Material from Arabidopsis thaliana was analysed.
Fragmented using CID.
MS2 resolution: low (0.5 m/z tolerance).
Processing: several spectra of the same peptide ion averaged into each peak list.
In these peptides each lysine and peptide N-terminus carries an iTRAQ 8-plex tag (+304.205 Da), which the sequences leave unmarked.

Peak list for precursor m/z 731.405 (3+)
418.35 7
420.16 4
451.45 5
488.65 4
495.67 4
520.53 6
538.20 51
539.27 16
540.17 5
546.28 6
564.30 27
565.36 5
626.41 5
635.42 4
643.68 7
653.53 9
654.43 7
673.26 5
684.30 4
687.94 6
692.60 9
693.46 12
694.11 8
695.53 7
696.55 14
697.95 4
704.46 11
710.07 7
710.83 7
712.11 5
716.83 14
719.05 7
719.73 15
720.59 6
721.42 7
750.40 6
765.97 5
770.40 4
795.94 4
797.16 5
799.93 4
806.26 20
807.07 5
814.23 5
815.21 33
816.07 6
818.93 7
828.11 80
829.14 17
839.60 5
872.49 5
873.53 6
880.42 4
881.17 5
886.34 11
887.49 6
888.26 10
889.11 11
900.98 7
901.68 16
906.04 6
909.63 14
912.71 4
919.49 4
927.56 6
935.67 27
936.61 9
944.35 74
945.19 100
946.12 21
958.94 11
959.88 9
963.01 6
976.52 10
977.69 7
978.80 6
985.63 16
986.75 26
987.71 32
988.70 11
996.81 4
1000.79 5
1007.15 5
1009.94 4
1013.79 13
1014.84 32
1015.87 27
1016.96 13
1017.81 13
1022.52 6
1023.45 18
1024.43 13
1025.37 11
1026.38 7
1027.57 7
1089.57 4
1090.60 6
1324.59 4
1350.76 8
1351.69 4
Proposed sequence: SGDELTSLKDYVTR - confident, 99%
Modified residues: only the fixed ones; Matched intensity: 23%
Identified fragments: 538.20 y4 | 750.40 y10++ | 815.21 y11++ | 872.49 y12++ | 564.30 b3 | 806.26 b5 | 770.40 b9++ | 828.11 b10++ | 909.63 b11++ | 958.94 b12++ | 539.27 y4 isotope | 565.36 b3 isotope | 807.07 b5 isotope